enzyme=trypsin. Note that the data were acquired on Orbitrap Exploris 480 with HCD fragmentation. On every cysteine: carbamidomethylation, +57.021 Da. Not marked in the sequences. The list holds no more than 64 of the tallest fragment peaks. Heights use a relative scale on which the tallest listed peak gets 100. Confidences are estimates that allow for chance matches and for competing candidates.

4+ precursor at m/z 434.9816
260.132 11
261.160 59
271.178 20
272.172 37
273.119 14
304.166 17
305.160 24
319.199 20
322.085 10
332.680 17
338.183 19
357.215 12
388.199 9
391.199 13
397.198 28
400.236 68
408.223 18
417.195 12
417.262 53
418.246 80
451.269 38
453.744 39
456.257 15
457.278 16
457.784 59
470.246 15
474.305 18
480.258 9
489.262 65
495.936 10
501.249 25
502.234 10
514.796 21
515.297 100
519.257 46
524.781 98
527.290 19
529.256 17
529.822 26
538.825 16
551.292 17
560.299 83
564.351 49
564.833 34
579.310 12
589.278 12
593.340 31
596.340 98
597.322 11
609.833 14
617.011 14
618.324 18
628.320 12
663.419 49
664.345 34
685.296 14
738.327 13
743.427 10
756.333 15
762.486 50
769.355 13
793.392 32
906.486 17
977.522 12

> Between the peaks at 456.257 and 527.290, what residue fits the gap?
A residue mass of 71.037, that of alanine (A), matches the observed gap of 71.033.

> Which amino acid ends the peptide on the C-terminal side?
Lysine (K).

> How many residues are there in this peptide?
It has 17 residues.

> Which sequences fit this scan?
FVGSQVAAALEHAHTAK 99%

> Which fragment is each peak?
* 273.119 = GSQ internal
* 304.166 = b3
* 319.199 = y3
* 332.680 = y6++
* 388.199 = y7-H2O++
* 391.199 = b4
* 397.198 = y7++
* 453.744 = y8++
* 456.257 = y4
* 480.258 = y9-H2O++
* 489.262 = y9++
* 501.249 = b5-H2O
* 502.234 = b5-NH3
* 519.257 = b5
* 524.781 = y10++
* 527.290 = y5
* 551.292 = y11-H2O++
* 560.299 = y11++
* 609.833 = y12++
* 618.324 = b6
* 664.345 = y6
* 793.392 = y7
* 906.486 = y8
* 977.522 = y9

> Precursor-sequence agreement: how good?
Error -1.9 ppm vs. calculated m/z 434.9824.

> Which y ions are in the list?
y3, y4, y5, y6, y7, y8, y9, y10, y11 and y12.

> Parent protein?
non-specific serine/threonine protein kinase (MXAN_1234, Q1DCY0), residues 158 to 174; the same sequence is also encoded elsewhere (other genes: 1).

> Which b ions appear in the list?
b3, b4, b5 and b6.